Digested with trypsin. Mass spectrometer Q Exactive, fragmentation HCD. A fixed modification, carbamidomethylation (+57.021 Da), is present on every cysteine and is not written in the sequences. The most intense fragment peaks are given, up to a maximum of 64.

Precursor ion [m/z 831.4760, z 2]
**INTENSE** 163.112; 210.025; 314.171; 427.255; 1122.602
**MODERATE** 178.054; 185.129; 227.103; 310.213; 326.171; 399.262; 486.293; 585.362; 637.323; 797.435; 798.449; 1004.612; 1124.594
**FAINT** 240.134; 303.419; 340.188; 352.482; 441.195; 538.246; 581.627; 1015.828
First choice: LAELIPEVPDVPELK - very likely
Modified residues: none | Elemental formula: C77H128N16O24 | Calculated monoisotopic mass: 1660.9287 Da | Mass error: +5.2 ppm | Intensity explained: 60% | Cleavages seen: 7 of 14 | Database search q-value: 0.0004 | Observed mass: 1660.937 Da | Order not shown by the fragments: L1-A2, P6-V8, P9-D10, P12-K15
Ion assignments:
b2 185.129
int. PE 227.103
b3 314.171
int. PEV 326.171
int. IPE 340.188
a4 399.262
b4 427.255
int. EVPD 441.195
y4 486.293
y5 585.362
int. PEVPDV 637.323
y7 797.435
y10 1122.602